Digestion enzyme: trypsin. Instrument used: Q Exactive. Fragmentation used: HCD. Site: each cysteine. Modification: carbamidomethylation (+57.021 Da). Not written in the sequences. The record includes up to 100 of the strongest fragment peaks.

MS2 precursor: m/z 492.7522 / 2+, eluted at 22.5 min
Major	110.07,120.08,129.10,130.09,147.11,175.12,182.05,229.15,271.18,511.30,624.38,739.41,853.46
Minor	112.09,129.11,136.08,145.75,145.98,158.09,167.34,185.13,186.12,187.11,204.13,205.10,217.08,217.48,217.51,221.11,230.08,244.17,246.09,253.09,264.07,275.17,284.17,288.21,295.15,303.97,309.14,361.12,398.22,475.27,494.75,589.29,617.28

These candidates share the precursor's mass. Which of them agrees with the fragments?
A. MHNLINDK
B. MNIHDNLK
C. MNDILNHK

C

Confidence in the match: secure
Fragment matches: 110.07 is immonium H, 129.10 is y1-H2O, 147.11 is y1, 739.41 is y6, 853.46 is y7, 511.30 is y4, 624.38 is y5, 130.09 is y1-NH3, 361.12 is b3, 284.17 is y2, 398.22 is y3, 246.09 is b2